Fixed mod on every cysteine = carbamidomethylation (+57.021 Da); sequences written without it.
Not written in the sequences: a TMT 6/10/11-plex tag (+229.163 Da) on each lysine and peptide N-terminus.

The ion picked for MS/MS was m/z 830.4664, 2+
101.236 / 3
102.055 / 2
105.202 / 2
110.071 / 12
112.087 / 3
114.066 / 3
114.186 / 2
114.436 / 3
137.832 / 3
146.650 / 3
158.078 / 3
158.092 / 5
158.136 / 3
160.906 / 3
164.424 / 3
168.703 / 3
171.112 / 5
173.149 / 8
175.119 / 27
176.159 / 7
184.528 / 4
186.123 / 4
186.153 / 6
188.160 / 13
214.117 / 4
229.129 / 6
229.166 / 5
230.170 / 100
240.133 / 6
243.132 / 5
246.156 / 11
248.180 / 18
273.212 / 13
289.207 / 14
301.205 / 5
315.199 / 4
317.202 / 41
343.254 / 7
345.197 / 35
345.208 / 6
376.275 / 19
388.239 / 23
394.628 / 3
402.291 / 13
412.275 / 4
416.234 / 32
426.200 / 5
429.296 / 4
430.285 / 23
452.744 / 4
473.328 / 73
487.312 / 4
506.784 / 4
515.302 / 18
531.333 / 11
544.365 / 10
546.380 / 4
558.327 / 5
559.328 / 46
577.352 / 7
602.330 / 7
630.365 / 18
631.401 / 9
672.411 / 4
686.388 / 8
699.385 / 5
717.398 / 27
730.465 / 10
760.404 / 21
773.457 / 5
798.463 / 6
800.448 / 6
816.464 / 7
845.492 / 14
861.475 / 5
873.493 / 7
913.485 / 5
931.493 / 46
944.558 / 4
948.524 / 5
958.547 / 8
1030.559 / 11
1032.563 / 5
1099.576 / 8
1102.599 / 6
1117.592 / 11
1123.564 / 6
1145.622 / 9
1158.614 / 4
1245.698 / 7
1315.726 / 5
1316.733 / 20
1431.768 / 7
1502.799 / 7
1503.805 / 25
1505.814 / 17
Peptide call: DAVSTGLTGAVNVAR - 99%
PTMs: only the fixed ones | Chemical formula: C67[13C]4H123N20[15N]O24 | Calculated mass: 1658.9154 Da | Cleavages seen: 11 of 14 | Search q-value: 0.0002 | Order taken from the database: T5-G6, G9-A10, V11-N12
Fragment ions:
| m/z | ion |
|---|---|
| 112.087 | imm(R-NH3) |
| 158.092 | y1-NH3 |
| 175.119 | y1 |
| 229.129 | y2-NH3 |
| 230.170 | whole tag |
| 246.156 | y2 |
| 317.202 | a1 |
| 345.197 | b1 |
| 388.239 | a2 |
| 416.234 | b2 |
| 487.312 | a3 |
| 515.302 | b3 |
| 558.327 | y5 |
| 602.330 | b4 |
| 686.388 | y7 |
| 760.404 | b6 |
| 845.492 | a7 |
| 873.493 | b7 |
| 1102.599 | b10 |
| 1145.622 | y12 |
| 1315.726 | b12 |

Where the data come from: Taxon: Homo sapiens. Protein cleavage by trypsin. What were the spectra measured on? Q Exactive.